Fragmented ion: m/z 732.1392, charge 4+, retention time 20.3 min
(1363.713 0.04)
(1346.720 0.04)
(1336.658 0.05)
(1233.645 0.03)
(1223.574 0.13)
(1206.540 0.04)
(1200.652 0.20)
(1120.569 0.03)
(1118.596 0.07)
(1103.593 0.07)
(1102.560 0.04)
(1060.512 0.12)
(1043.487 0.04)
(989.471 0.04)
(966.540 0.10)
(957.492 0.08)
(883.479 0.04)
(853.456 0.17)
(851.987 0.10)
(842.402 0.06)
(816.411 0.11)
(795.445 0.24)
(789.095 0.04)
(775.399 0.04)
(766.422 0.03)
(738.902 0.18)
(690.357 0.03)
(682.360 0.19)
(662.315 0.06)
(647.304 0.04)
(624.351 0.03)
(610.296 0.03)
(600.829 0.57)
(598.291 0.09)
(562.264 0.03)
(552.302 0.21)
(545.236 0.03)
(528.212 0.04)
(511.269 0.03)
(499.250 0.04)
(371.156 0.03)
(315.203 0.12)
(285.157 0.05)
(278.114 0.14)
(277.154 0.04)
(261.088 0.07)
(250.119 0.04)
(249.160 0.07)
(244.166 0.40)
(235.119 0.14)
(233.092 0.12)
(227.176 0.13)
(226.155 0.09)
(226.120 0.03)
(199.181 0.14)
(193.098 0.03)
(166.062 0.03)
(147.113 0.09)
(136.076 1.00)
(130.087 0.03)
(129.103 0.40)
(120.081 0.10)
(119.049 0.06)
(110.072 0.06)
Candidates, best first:
- YNNGLKPSEGYLLIYPHISHNSIAPK (0.99)
Elemental formula: C135H205N35O38
Calculated mass: 2924.5185 Da
Mass error: +3.1 ppm
Explained intensity: 83%
Protein match: Uncharacterized protein (PF3D7_0608600, C6KST4)
Protein positions: 249-274
Organism: Plasmodium falciparum
Observed mass: 2924.528 Da
Order not fixed by the main ion series: Y1-N2, N3-L5, P7-G10, H20-I23
Marked peaks: 136.076 (imm(Y)); 600.829 (y11 2+); 244.166 (y2); 129.103 (y1-H2O); 795.445 (y14 2+); 552.302 (y10 2+); 1200.652 (y11); 682.360 (y12 2+); 738.902 (y13 2+); 853.456 (y8); 278.114 (b2); 199.181 (LL-CO internal); 235.119 (PH internal); 1223.574 (b11); 227.176 (LL internal); 1060.512 (b10); 315.203 (y3); 851.987 (y15 2+); 966.540 (y9); 226.155 (y2-H2O); 147.113 (y1); 1118.596 (y20 2+); 1103.593 (y10); 249.160 (y5-H2O 2+); 261.088 (b2-NH3); 110.072 (imm(H)); 285.157 (y8 3+); 1336.658 (b12); 1043.487 (b10-NH3); 1206.540 (b11-NH3); 883.479 (y24 3+); 277.154 (YL internal); 1363.713 (y12); 647.304 (PSEGYL internal); 250.119 (a2); 562.264 (b5); 545.236 (b5-NH3); 766.422 (y7); 511.269 (IYPH internal); 371.156 (PSEG internal); 690.357 (b6); 130.087 (y1-NH3)

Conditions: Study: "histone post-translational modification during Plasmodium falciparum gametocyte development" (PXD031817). The sample material stems from Plasmodium falciparum 3D7. Sample details: strain: 3D7; material: gametocytes; extract: acid-extracted histones, in-gel digest. The peptides result from digestion with trypsin. Measurements were performed with Q Exactive Plus as the instrument.